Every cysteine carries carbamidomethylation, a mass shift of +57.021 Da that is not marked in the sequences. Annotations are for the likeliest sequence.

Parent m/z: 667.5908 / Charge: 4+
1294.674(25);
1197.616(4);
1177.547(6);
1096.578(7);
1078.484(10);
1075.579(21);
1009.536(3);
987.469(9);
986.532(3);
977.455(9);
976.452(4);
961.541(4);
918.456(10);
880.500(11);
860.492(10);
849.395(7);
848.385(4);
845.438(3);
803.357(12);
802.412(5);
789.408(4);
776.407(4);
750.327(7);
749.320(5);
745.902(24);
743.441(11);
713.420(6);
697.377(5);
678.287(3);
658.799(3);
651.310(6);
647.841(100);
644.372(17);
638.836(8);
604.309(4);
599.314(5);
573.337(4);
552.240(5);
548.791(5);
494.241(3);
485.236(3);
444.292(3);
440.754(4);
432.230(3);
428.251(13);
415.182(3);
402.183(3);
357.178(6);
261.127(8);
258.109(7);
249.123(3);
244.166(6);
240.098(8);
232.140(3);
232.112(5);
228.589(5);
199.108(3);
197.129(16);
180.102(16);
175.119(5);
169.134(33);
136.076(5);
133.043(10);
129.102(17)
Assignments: 175.119 is y1, 232.140 is y2, 444.292 is y4, 573.337 is y5, 644.372 is y6, 743.441 is y7, 880.500 is y8, 440.754 is y8^2, 1009.536 is y9, 1096.578 is y10, 548.791 is y10^2, 1197.616 is y11, 599.314 is y11^2, 1294.674 is y12, 647.841 is y12^2, 432.230 is y12^3, 697.377 is y13^2, 745.902 is y14^2, 789.408 is b8, 918.456 is b9, 1078.484 is b10, 1177.547 is b11, 638.836 is y12-H2O^2, 169.134 is internal VP-CO, 197.129 is internal VP, 199.108 is internal PT, 415.182 is internal PTSE, 552.240 is internal PTSEH, 651.310 is internal PTSEHV, 133.043 is immonium C(cam)
Best match: LKGSSNTTECVPVPTSEHVAEIVGR, 0.99
Mods: only the fixed ones
Elemental formula: C112H187N33O40S
Calculated monoisotopic mass: 2666.3334 Da
Error: +0.3 ppm
Matched intensity: 61%
Bond coverage: 16 of 24
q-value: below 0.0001
Order taken from the database: L1-T8, I22-V23

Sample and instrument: Organism: Homo sapiens. Experimental condition: material: stress granule immunoprecipitate; genotype: FUS P525L; treatment: anti-GFP pull-down (GFP-G3BP1); stress: sodium arsenite 0.5 mM. The sample was digested using trypsin. MS2 spectra: HCD, acquired on Orbitrap Exploris 480.